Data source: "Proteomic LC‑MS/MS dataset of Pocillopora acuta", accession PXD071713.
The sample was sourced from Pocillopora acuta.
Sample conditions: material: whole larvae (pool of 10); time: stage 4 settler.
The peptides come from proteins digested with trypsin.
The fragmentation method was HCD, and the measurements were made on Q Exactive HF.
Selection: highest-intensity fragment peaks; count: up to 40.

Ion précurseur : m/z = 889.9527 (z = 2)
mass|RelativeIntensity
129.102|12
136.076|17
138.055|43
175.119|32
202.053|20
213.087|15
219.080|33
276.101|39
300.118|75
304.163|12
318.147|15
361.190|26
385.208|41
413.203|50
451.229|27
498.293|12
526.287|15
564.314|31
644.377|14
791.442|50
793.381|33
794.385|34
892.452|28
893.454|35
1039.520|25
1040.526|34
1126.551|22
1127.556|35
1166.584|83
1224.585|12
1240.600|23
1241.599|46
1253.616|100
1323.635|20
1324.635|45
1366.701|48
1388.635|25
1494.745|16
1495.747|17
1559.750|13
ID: SPDIISPYDFPIGTTR - probable
Mods: none; Formula: C81H123N19O26; Calculated mass: 1777.8887 Da; Precursor error: +1.2 ppm; Bond coverage: 7 of 15; Precursor neutral mass: 1777.891 Da
Fragment assignments:
y11	1253.616
y10	1166.584
b3	300.118
b4	413.203
y7	791.442
y12	1366.701
a4	385.208
y1	175.119
imm Y	136.076
b5	526.287
y6	644.377
a5	498.293